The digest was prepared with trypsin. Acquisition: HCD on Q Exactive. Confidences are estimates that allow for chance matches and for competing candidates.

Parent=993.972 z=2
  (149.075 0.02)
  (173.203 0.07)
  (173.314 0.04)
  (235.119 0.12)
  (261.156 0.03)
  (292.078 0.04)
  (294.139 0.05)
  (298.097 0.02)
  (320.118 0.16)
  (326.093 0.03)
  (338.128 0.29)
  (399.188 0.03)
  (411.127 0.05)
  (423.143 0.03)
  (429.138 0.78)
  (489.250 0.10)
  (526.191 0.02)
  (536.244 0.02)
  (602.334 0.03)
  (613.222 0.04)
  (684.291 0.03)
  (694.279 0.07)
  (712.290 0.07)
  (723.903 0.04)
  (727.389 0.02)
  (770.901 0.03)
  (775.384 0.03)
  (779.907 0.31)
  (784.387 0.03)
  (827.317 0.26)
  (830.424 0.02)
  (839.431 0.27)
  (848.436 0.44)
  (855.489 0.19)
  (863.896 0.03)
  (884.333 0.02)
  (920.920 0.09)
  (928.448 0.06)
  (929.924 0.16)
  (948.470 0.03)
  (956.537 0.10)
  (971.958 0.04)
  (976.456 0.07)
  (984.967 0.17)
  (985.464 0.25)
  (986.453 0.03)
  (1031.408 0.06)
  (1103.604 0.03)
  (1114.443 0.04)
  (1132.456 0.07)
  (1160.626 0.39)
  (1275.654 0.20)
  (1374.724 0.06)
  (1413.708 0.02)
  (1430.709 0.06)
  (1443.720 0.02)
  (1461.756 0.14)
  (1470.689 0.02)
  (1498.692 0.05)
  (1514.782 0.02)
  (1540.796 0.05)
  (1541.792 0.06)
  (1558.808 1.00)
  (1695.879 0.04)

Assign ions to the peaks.
  261.156 y2 +NK
  489.250 y4 +PM
  602.334 y5 +L
  855.489 y7 +PR
  956.537 y8 +T
  1103.604 y9 +F
  1160.626 y10 +G
  1275.654 y11 +D
  1374.724 y12 +V
  1461.756 y13 +S
  1558.808 y14 +P
  779.907 y14++
  1695.879 y15 +H
  848.436 y15++
  928.448 y16++ +C[Carbamidomethyl]
  292.078 b2 +MC[Carbamidomethyl]
  429.138 b3 +H
  526.191 b4 +P
  613.222 b5 +S
  712.290 b6 +V
  827.317 b7 +D
  884.333 b8 +G
  1031.408 b9 +F
  1132.456 b10 +T
  1498.692 b13 +PRL
  863.896 b15++ +PM
  920.920 b16++ +N
  1540.796 y14-H2O
  1541.792 y14-NH3
  770.901 y14-H2O++
  839.431 y15-H2O++
  411.127 b3-H2O
  694.279 b6-H2O
  1114.443 b10-H2O
  684.291 a6
  984.967 precursor-H2O++
  985.464 precursor-NH3++
  235.119 int HP
  298.097 int C[Carbamidomethyl]H
  399.188 int PSVD

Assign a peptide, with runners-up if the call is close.
MC[Carbamidomethyl]HPSVDGFTPRLPMNK
Est. probability: 99%

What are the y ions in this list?
y2, y4, y5, y7, y8, y9, y10, y11, y12, y13, y14, y15 and y16.

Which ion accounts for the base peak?
What appears at m/z 1558.808 is y14, namely the last 14 residues (PSVDGFTPRLPMNK), charge 1+.